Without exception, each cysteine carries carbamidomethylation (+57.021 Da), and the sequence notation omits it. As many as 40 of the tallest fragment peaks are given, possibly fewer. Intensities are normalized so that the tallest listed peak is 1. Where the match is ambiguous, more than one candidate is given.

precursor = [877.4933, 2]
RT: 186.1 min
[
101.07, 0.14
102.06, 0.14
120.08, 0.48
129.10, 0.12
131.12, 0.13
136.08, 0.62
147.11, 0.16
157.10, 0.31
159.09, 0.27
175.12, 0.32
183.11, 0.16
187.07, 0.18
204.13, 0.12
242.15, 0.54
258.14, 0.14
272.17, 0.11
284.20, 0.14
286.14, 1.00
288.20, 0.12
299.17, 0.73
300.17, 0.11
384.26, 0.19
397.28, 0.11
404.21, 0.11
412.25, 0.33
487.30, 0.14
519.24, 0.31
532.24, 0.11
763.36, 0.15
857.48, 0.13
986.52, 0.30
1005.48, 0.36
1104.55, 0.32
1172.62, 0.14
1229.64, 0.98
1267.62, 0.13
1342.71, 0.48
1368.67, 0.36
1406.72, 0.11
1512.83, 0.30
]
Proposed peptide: IQGLIGSVEEQLAQLR [0.99]
Modified residues: none
Molecular formula: C76H132N22O25
Calculated mass: 1752.9734 Da
Share of listed intensity explained: 47%
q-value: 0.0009
Observed mass: 1752.972 Da
Labelled peaks: 101.07 -> immonium Q; 102.06 -> immonium E; 175.12 -> y(1); 242.15 -> b(2); 258.14 -> int. IGS; 284.20 -> int. GLI; 288.20 -> y(2); 299.17 -> b(3); 384.26 -> a(4); 412.25 -> b(4); 487.30 -> y(4); 857.48 -> y(7); 986.52 -> y(8); 1172.62 -> y(10); 1229.64 -> y(11); 1342.71 -> y(12); 1512.83 -> y(14)

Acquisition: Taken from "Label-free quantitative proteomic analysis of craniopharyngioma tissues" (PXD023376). The sample originates from Homo sapiens. Label-free proteomic comparison of the two craniopharyngioma subtypes, adamantinomatous (ACP) and papillary (PCP), using frozen tumor tissue. Six ACP and six PCP tumors were each analysed by single-run LC-MS/MS to find subtype-associated protein changes. The sample: material: tumor tissue; clinical group: papillary craniopharyngioma. The protease here was trypsin. Spectra from Q Exactive Plus, fragmentation method HCD.